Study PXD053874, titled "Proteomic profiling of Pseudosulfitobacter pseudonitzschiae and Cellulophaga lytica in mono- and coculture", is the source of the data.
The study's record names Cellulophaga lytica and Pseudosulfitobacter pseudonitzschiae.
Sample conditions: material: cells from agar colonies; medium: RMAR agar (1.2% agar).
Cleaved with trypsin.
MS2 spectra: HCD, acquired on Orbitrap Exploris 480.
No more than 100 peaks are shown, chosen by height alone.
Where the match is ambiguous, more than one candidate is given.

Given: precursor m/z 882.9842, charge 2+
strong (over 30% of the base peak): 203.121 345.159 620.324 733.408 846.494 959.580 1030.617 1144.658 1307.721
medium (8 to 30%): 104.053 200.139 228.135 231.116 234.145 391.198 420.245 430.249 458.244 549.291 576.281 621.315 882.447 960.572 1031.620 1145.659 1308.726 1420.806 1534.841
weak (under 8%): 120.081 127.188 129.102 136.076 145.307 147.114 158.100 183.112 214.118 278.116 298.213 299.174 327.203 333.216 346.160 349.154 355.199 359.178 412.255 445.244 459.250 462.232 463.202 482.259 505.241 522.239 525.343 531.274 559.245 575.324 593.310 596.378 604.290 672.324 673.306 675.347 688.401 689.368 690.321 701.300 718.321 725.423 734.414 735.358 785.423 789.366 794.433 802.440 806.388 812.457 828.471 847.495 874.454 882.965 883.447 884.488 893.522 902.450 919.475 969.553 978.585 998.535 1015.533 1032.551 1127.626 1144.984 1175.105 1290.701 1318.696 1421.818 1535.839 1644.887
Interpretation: MVNLYNALLLAESVSK [firm]
Calculated monoisotopic mass: 1763.9492 Da | Bond coverage: 14 of 15 | Source protein: Peptidase S8 and S53 subtilisin kexin sedolisin (Celly_1303, F0RH90) | Protein's organism: Cellulophaga lytica | Neutral mass: 1763.954 Da | Order not fixed by the main ion series: M1-V2
Peak assignments: immonium M = 104.053 | y(1)-H2O+ = 129.102 | immonium Y = 136.076 | y(1)+ = 147.114 | internal-NL-CO = 200.139 | a(2)+ = 203.121 | internal-VN = 214.118 | internal-NL = 228.135 | b(2)+ = 231.116 | y(2)+ = 234.145 | internal-YN = 278.116 | internal-ALL = 298.213 | internal-NAL = 299.174 | internal-VNL = 327.203 | y(3)+ = 333.216 | b(3)+ = 345.159 | b(3)+ M+1 = 346.160 | internal-NLY = 391.198 | internal-NALL = 412.255 | y(4)+ = 420.245 | a(4)+ = 430.249 | b(4)+ = 458.244 | b(4)+ M+1 = 459.250 | internal-LYNA = 462.232 | internal-NLYN = 505.241 | y(5)-H2O+ = 531.274 | y(5)+ = 549.291 | a(5)+ = 593.310 | y(6)+ = 620.324 | b(5)+ = 621.315 | b(6)-NH3+ = 718.321 | y(7)+ = 733.408 | y(7)+ M+1 = 734.414 | b(6)+ = 735.358 | b(7)-NH3+ = 789.366 | b(7)+ = 806.388 | y(8)+ = 846.494 | y(8)+ M+1 = 847.495 | b(8)-NH3+ = 902.450 | b(8)+ = 919.475 | y(9)+ = 959.580 | b(9)-NH3+ = 1015.533 | y(10)+ = 1030.617 | y(10)+ M+1 = 1031.620 | b(9)+ = 1032.551 | b(10)-H2O+ = 1127.626 | y(11)+ = 1144.658 | y(11)+ M+1 = 1145.659 | y(12)-NH3+ = 1290.701 | y(12)+ = 1307.721 | y(12)+ M+1 = 1308.726 | y(13)+ = 1420.806 | y(13)+ M+1 = 1421.818 | y(14)+ = 1534.841 | y(14)+ M+1 = 1535.839